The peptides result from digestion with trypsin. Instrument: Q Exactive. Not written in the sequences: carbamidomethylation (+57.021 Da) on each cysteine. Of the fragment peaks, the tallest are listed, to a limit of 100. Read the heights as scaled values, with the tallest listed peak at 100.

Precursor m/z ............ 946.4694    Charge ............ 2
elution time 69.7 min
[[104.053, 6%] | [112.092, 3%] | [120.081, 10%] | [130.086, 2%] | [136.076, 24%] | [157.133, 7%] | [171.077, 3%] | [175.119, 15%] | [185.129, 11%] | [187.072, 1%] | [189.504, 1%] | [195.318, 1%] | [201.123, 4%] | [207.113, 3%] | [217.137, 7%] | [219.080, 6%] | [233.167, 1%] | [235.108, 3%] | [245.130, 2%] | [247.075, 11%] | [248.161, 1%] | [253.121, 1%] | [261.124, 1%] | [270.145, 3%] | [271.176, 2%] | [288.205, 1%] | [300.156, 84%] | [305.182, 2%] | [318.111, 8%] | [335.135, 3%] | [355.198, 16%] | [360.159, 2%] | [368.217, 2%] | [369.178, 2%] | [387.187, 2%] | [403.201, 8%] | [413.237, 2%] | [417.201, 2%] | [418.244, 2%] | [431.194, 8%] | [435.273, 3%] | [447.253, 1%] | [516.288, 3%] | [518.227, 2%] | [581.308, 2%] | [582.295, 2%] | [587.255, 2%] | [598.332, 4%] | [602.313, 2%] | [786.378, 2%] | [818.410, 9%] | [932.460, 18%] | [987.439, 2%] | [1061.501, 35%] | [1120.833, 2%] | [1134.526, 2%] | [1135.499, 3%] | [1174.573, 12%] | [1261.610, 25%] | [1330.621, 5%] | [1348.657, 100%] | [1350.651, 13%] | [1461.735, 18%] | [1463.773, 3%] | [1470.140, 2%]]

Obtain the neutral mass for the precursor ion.
1890.924 Da, the result of (m/z minus 1.00728) times 2.

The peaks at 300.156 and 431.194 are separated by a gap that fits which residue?
Observed 131.038, residue mass 131.040, matched to methionine (M).

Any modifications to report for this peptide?
No modifications to list.

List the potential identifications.
LADMISSIENGYYFIR
Match confidence: 99%
Competing matches: none in contention

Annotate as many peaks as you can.
104.05 = Imm-M, 120.08 = Imm-F, 136.08 = Imm-Y, 157.13 = a2, 175.12 = y1, 185.13 = b2, 187.07 = AD internal, 201.12 = IS internal, 217.14 = MI-CO internal, 219.08 = DM-CO internal, 245.13 = MI internal, 247.08 = DM internal, 271.18 = y2-NH3, 288.21 = y2, 300.16 = b3, 318.11 = ADM internal, 335.14 = NGY internal, 360.16 = DMI internal, 403.20 = a4, 418.24 = y3-NH3, 431.19 = b4, 435.27 = y3, 581.31 = y4-NH3, 598.33 = y4, 818.41 = y6, 932.46 = y7, 1061.50 = y8, 1174.57 = y9, 1261.61 = y10, 1330.62 = y11-H2O, 1348.66 = y11, 1461.74 = y12